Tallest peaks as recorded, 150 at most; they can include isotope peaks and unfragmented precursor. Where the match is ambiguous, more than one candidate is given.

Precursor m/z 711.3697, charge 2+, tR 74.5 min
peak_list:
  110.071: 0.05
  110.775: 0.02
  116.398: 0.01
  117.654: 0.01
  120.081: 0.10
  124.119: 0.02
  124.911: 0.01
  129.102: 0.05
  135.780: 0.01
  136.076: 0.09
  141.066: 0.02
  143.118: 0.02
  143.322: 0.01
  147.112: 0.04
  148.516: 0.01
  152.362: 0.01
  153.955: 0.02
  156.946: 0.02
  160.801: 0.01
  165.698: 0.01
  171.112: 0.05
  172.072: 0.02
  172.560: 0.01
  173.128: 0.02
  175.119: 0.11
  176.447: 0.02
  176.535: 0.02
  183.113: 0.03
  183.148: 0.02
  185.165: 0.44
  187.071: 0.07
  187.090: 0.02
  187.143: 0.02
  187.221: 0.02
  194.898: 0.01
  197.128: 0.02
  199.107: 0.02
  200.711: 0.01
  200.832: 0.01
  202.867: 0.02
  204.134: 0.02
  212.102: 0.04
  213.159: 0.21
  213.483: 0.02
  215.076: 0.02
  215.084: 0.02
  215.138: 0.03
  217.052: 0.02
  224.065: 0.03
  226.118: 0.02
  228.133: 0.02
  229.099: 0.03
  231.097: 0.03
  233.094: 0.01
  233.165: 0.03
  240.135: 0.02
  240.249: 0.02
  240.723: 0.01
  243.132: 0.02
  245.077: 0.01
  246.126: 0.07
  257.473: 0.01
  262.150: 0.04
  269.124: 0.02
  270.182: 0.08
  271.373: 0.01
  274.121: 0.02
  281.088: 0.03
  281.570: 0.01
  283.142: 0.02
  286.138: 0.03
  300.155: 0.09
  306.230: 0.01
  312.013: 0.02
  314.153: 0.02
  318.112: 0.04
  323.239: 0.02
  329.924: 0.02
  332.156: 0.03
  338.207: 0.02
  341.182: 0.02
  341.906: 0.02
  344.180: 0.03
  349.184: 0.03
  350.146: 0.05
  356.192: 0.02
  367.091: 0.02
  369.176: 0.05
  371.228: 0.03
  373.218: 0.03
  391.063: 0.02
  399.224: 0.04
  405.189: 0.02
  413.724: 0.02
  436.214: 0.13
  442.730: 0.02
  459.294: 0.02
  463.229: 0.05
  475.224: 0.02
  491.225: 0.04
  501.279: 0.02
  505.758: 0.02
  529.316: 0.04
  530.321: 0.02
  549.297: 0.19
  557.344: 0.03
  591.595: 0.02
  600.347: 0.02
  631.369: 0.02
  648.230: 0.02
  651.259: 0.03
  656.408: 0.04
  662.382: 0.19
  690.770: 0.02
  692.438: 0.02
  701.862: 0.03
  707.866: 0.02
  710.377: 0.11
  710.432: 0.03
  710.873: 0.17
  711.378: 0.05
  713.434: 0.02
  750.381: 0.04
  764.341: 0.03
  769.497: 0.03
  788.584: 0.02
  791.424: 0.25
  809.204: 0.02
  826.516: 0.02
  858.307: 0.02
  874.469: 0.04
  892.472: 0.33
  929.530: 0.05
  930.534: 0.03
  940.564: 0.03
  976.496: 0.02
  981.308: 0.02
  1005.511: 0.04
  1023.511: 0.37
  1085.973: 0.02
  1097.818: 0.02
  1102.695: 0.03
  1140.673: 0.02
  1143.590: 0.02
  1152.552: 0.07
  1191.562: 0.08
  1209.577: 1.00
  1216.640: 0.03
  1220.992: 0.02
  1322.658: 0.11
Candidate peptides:
  VLGEMTELLSSSR (high)
Modified residues: none; Chemical formula: C59H104N16O22S; Monoisotopic mass: 1420.7232 Da; Bond coverage: 12 of 12; Protein match: RAS guanyl-releasing protein 1 (RASGRP1, O95267); Residues: 323-335; Taxon: Homo sapiens; Observed mass: 1420.725 Da
What each peak is: int(LG-CO) at 143.118, int(LG) at 171.112, y1+ at 175.119, a2+ at 185.165, int(GE) at 187.071, b2+ at 213.159, int(MT-H2O) at 215.084, int(EL-CO) at 215.138, int(TE) at 231.097, int(MT) at 233.094, int(EL) at 243.132, y2+ at 262.150, b3+ at 270.182, int(LGE) at 300.155, int(GEM) at 318.112, y3-NH3+ at 332.156, int(TEL) at 344.180, y3+ at 349.184, a4+ at 371.228, b4+ at 399.224, y4+ at 436.214, int(MTEL) at 475.224, y5+ at 549.297, y6+ at 662.382, y7+ at 791.424, y8-H2O+ at 874.469, y8+ at 892.472, y9+ at 1023.511, y10+ at 1152.552, y11-H2O+ at 1191.562, y11+ at 1209.577, y12+ at 1322.658

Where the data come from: The sample derives from Homo sapiens. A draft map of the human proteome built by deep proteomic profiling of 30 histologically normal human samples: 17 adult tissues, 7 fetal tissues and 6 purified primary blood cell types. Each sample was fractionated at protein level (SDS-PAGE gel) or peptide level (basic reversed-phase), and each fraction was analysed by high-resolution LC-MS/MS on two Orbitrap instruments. The sample: clinical group: histologically normal; time: adult; material: CD8+ T cells; extract: SDS-PAGE gel protein fractionation; method: gel fractionation, LTQ Orbitrap Elite; fraction: 10. The peptides come from proteins digested with trypsin. MS/MS fragmentation: HCD.